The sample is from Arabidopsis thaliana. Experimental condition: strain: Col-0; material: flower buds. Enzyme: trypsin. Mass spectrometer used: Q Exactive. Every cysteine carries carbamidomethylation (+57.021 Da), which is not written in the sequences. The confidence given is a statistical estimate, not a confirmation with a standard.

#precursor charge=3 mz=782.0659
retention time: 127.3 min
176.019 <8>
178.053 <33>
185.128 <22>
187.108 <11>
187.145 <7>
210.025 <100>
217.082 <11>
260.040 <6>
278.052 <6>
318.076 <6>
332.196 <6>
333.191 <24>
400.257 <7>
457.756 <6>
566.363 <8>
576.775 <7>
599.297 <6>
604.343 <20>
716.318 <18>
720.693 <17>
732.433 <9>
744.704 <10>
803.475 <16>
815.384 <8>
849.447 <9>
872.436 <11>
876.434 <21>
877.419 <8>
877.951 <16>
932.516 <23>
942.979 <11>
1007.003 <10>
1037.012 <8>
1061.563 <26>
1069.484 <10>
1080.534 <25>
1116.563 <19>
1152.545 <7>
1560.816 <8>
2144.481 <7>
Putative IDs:
1. LAFEEGHGVETLEEAKSALWK - 99%
Modifications: none; Formula: C106H162N26O34; Share of listed intensity explained: 46%; Backbone bonds with an ion: 12 of 20; Residues the ladder does not order: L1-A2, G8-E10, T11-L12, S17-L19, W20-K21
Fragment annotation: 333.191 (y2); 604.343 (y5); 732.433 (y6); 803.475 (y7); 932.516 (y8); 1061.563 (y9); 1560.816 (y14); 849.447 (y15(2+)); 877.951 (y16(2+)); 1007.003 (y18(2+)); 1080.534 (y19(2+)); 720.693 (y19(3+)); 185.128 (b2); 332.196 (b3); 1069.484 (b10); 457.756 (y8-H2O(2+)); 1152.545 (b11-H2O); 576.775 (b11-H2O(2+)); 400.257 (KSAL internal)